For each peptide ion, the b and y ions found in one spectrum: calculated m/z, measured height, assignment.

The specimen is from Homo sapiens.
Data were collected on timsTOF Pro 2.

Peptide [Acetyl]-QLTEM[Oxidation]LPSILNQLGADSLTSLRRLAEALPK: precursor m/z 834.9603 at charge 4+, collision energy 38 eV
244.166;38 <y2>
371.229;42 <y7^2+>
428.287;42 <y4>
677.912;46 <y12^2+>
835.483;89 <y15^2+>
871.002;15 <y16^2+>
899.513;100 <y17^2+>
956.055;33 <y18^2+>
1020.084;49 <y19^2+>
1077.105;42 <y20^2+>
1133.647;55 <y21^2+>
1233.706;21 <y23^2+>
1282.232;42 <y24^2+>

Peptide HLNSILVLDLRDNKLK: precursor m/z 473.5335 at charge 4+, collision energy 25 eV
365.193;27 <b3>
387.235;19 <y6^2+>
443.777;60 <y7^2+>
452.225;41 <b4>
501.291;47 <y8^2+>
557.833;100 <y9^2+>
565.309;25 <b5>
607.367;28 <y10^2+>
663.909;52 <y11^2+>
678.393;39 <b6>
773.463;44 <y6>
1114.658;16 <y9>

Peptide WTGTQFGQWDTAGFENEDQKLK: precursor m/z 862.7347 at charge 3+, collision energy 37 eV
260.197;41 <y2>
288.134;65 <b2>
446.203;21 <b4>
516.350;20 <y4>
574.262;19 <b5>
604.301;48 <y10^2+>
639.820;28 <y11^2+>
690.344;48 <y12^2+>
747.857;37 <y13^2+>
760.420;25 <y6>
778.352;18 <b7>
840.897;24 <y14^2+>
874.463;29 <y7>
906.410;16 <b8>
933.437;21 <y16^2+>
1003.505;31 <y8>
1006.971;54 <y17^2+>
1071.000;39 <y18^2+>
1121.524;31 <y19^2+>
1150.035;100 <y20^2+>
1150.574;19 <y9>
1200.559;29 <y21^2+>
1207.595;28 <y10>
1220.546;34 <b21^2+>
1278.632;20 <y11>

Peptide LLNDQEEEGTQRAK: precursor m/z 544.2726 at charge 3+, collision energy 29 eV
330.693;87 <y6^2+>
459.736;7 <y8^2+>
588.286;93 <y10^2+>
603.357;54 <y5>
645.800;82 <y11^2+>
660.379;41 <y6>
702.821;100 <y12^2+>
707.334;15 <b12^2+>
759.363;88 <y13^2+>
789.421;86 <y7>
842.389;44 <b7>
1047.506;44 <y9>
1175.565;20 <y10>

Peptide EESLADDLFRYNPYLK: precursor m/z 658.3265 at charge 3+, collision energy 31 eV
259.092;17 <b2>
260.197;9 <y2>
346.124;20 <b3>
423.260;19 <y3>
477.264;22 <y7^2+>
520.313;17 <y4>
530.246;19 <b5>
550.798;18 <y8^2+>
607.340;17 <y9^2+>
634.356;17 <y5>
664.854;32 <y10^2+>
670.312;10 <b11^2+>
722.367;40 <y11^2+>
757.886;100 <y12^2+>
760.300;13 <b7>
797.419;11 <y6>
814.428;21 <y13^2+>
857.391;11 <b14^2+>
857.944;30 <y14^2+>
913.933;21 <b15^2+>
1328.700;2 <y10>
1443.727;13 <y11>

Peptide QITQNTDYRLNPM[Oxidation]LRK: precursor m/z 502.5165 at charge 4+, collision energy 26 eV
585.299;39 <b5>
603.842;100 <y9^2+>
661.356;33 <y10^2+>
686.347;32 <b6>
711.880;26 <y11^2+>
801.374;20 <b7>
832.930;27 <y13^2+>
883.454;18 <y14^2+>